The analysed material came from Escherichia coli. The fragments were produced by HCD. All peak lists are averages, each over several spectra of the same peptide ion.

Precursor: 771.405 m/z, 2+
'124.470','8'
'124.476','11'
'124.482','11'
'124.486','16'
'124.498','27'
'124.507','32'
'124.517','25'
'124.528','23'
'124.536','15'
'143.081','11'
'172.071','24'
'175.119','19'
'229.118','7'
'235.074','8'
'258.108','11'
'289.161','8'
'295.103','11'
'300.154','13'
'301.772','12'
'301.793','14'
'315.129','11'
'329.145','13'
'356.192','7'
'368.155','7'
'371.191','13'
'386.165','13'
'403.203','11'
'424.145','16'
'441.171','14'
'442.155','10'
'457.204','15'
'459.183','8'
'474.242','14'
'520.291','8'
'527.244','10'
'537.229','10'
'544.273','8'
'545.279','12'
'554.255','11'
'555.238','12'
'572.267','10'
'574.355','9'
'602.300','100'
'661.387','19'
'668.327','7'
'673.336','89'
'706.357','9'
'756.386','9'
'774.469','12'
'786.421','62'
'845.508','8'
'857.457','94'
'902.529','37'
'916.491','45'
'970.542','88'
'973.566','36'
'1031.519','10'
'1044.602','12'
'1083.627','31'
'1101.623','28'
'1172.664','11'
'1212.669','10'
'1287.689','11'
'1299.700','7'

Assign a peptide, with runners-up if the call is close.
ANENLTLLAGANGQR
Certainty: 0.99

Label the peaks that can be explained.
175.12 [y1]; 315.13 [b3]; 474.24 [y4]; 545.28 [y5]; 602.30 [y6]; 673.34 [y7]; 756.39 [b7]; 786.42 [y8]

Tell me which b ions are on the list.
b3 and b7.

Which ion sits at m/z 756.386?
The ion b7 accounts for m/z 756.386: the first 7 residues (ANENLTL), charge 1+.

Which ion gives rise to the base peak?
m/z 602.300 is labelled y6, which refers to the last 6 residues (GANGQR), charge 1+.

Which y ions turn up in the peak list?
y1, y4, y5, y6, y7 and y8.